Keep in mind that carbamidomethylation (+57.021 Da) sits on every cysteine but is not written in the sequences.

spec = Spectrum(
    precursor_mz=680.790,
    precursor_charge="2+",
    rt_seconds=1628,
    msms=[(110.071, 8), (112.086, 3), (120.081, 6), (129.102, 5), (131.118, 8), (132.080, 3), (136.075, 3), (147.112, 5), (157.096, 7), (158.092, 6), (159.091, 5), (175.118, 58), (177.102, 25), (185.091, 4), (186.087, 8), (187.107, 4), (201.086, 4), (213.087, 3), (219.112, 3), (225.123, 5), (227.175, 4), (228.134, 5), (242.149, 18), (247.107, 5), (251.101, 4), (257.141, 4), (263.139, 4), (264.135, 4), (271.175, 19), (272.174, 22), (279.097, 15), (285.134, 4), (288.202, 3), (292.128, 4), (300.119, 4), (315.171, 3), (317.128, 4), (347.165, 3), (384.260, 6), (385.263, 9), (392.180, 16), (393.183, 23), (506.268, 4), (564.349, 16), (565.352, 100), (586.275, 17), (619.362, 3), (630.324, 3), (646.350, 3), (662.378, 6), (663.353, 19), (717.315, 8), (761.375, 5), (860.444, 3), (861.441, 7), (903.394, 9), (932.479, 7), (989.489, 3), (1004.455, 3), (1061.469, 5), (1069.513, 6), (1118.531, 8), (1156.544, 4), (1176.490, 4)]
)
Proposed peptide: SPDGTWMPCGPR 99%
Elemental formula: C57H85N17O18S2
Explained intensity: 25%
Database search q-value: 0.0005
Order taken from the database: S1-P2, G4-T5, P8-G10
Fragment assignments: 112.09 = imm. R-NH3 | 157.10 = a2 | 158.09 = y1-NH3 | 159.09 = imm. W | 175.12 = y1 | 185.09 = b2 | 272.17 = y2 | 300.12 = b3 | 586.28 = y5 | 717.32 = y6 | 903.39 = y7 | 1061.47 = y9 | 1176.49 = y10

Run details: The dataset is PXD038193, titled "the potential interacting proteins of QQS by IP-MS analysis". The biological material was derived from Arabidopsis thaliana. Recorded for this sample: material: anthers; time: flower stage 12-15; genotype: QQS overexpression (35S:QQS-Flag); extract: anti-FLAG immunoprecipitation. The proteins had been digested by trypsin. Peptides were fragmented with HCD and the spectra were recorded on LTQ.